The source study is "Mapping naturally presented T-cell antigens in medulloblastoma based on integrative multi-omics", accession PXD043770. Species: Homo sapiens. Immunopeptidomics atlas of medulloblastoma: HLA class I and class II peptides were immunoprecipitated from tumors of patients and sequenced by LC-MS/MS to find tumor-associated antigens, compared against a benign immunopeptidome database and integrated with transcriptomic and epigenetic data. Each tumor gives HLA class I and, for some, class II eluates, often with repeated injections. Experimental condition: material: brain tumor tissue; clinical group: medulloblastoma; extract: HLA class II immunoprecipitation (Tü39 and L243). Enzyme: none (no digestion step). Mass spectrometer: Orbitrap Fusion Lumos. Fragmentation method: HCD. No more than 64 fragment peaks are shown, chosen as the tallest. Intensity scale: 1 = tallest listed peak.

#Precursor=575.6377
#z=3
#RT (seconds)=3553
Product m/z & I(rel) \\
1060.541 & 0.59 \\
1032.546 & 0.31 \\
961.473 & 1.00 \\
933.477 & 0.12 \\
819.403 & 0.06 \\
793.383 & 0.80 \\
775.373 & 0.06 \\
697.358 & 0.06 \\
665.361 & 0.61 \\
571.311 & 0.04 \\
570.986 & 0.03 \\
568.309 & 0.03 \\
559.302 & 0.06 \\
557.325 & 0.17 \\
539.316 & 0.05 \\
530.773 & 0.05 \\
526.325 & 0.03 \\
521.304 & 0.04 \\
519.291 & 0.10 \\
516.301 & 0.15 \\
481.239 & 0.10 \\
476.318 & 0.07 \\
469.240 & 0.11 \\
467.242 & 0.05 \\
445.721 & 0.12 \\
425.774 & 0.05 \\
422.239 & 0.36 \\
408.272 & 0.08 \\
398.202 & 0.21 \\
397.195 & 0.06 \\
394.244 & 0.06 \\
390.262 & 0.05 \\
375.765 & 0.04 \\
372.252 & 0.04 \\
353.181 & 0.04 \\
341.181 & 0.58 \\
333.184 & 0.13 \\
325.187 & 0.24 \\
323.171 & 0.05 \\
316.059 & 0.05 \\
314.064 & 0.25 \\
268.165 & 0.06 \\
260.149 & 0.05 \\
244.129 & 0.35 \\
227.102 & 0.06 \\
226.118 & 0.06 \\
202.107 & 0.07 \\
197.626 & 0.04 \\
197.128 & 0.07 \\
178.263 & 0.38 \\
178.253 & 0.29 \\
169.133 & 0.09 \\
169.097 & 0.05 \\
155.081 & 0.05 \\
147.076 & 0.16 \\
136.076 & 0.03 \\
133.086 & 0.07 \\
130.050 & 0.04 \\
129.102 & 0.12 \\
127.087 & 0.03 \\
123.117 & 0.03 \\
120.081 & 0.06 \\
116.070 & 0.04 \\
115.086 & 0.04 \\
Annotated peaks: y1 +Q = 147.08 | y2 +P = 244.13 | y3 +P = 341.18 | y4 +G = 398.20 | y5 +A = 469.24 | y6 +V = 568.31 | y7 +P = 665.36 | b7 = 793.38 | b7++ = 397.20 | b8++ +P = 445.72 | b9 +A = 961.47 | b9++ = 481.24 | b10 +V = 1060.54 | b10++ = 530.77 | y1-NH3 = 130.05 | y2-H2O = 226.12 | y2-NH3 = 227.10 | y3-H2O = 323.17 | b7-H2O = 775.37 | a9 = 933.48 | a10 = 1032.55 | int(GP-CO) = 127.09 | int(GP) = 155.08 | int(PA) = 169.10 | int(VP-CO) = 169.13 | int(VP) = 197.13 | int(PAV) = 268.17 | int(PVAG) = 325.19 | int(PVAGP) = 422.24 | int(PVAGPP) = 519.29 | immonium F = 120.08
Sequence: SSIRSFDPAVPVAGPPQ - almost certain
Molecular formula: C77H121N21O24 | Calculated monoisotopic mass: 1723.8893 Da | Mass error: +1.1 ppm | Bond coverage: 10 of 16 | Protein: Receptor-type tyrosine-protein phosphatase kappa (PTPRK, Q15262)